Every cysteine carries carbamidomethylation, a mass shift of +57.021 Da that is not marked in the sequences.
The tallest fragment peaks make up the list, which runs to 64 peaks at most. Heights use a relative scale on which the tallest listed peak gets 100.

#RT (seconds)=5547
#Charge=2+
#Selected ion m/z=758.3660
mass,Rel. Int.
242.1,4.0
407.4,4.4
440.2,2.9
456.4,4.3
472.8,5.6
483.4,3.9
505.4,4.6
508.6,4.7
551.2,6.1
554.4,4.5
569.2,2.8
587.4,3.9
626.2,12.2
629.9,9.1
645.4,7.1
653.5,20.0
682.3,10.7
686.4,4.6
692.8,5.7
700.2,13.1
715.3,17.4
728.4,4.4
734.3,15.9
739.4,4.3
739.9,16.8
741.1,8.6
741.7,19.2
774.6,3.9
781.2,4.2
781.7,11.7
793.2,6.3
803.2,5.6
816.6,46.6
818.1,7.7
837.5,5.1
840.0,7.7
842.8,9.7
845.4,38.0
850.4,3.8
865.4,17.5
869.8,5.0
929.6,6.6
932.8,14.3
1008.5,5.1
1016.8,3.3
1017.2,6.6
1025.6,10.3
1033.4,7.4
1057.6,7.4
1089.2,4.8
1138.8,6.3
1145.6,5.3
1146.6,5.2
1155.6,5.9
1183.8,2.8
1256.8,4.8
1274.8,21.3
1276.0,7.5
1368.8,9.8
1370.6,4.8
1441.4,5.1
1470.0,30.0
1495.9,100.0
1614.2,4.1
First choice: IQEESIYYETLK (almost certain, 99%)
Formula: C69H106N14O24; Theoretical neutral mass: 1514.7504 Da; Precursor error: -21.8 ppm; Bond coverage: 7 of 11; Stretches of unproven order: I1-Q2, Y8-E9, T10-K12
Matched peaks:
mz,ion
816.6,y6
845.4,b7-H2O
1274.8,y10
653.5,y5
700.2,b6
682.3,b6-H2O
929.6,y7
1138.8,b9-NH3
1155.6,b9
1145.6,y9
1008.5,b8-H2O
483.4,b4-NH3
587.4,b5
1016.8,y8

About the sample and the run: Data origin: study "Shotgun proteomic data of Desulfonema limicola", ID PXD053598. The sample material stems from Desulfonema limicola str. Jadebusen. Proteogenomic study of substrate-dependent catabolic and regulatory networks in the sulfate-reducing family Desulfobacteraceae. This dataset covers shotgun proteomes (soluble fraction) of Desulfonema limicola grown anaerobically with different organic substrates, here butyrate and a fatty acid mix, in biological replicates. Conditions of this sample: strain: Jadebusen; material: cells; extract: whole-cell urea/thiourea lysate, tryptic in-solution digest (shotgun). Digestion: trypsin. Spectrometer: Bruker Daltonics amaZon series. MS2 resolution: low (0.5 m/z tolerance).